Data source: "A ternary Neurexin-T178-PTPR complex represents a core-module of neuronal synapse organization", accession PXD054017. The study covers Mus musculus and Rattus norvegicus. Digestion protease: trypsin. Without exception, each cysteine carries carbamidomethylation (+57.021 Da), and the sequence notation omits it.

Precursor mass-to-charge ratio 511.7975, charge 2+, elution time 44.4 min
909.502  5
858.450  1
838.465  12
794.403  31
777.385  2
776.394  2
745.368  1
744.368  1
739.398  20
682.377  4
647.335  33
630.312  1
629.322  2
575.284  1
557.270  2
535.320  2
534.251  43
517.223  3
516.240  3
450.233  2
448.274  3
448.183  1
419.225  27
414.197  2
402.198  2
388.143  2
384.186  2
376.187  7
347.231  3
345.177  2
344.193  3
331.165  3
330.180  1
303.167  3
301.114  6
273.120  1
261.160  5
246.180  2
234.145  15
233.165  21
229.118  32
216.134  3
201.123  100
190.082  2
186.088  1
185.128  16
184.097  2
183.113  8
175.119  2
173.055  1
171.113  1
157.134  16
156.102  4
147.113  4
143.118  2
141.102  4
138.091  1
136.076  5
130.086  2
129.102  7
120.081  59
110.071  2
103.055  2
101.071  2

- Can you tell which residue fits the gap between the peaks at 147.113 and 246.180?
  They sit 99.067 apart, and that matches valine (V) (residue mass 99.068).

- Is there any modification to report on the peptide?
  No modifications to list.

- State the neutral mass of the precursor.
  1021.580 Da, i.e. (m/z − 1.00728) × 2.

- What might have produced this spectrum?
  LAVGFSTTVK - confident

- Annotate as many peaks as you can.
  * 120.081 = imm F
* 129.102 = y1-H2O
* 130.086 = y1-NH3
* 147.113 = y1
* 157.134 = a2
* 185.128 = b2
* 246.180 = y2
* 347.231 = y3
* 448.274 = y4
* 682.377 = y6
* 739.398 = y7
* 838.465 = y8
* 909.502 = y9
Probable second peptide in the scan: DLFIDGQSK, 2+, precursor 511.76. Ions: b2 229.118, y2 234.145, b3 376.187, y4 419.225, y5 534.251, y6 647.335, y7 794.403